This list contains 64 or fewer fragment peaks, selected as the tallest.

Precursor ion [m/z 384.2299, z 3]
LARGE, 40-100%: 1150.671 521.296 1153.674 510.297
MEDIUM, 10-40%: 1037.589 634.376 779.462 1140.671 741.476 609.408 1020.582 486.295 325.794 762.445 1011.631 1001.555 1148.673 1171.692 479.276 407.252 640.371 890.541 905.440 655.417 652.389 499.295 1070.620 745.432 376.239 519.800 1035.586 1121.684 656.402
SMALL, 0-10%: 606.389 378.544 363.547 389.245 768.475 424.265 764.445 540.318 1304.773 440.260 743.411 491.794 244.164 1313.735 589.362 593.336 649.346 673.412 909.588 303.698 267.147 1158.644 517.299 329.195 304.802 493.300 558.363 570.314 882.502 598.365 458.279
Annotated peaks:
parent-NH3+++	378.544
y3	389.245
b3	407.252
a4	493.300
y4-H2O	499.295
b8++	510.297
y4	517.299
b4	521.296
a5	606.389
b5	634.376
b6-NH3	745.432
b6	762.445
b7	890.541
b8-H2O	1001.555
y8-NH3	1020.582
y8	1037.589
parent	1150.671
Peptide matches:
1. IRHNIQKEL | 0.99
Mods: none; Monoisotopic mass: 1149.6618 Da; Backbone bonds with an ion: 7 of 8; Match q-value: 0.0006; Taxon: Homo sapiens; Stretches of unproven order: R2-H3

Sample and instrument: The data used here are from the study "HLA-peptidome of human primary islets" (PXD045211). Species of origin: Homo sapiens. Sample details: material: pancreatic islets; clinical group: non-diabetic donor; treatment: none (untreated); extract: HLA class I-bound peptides (W6/32 immunoprecipitation). Note that the peptides were measured with no protease digestion. The instrument in this experiment was timsTOF SCP.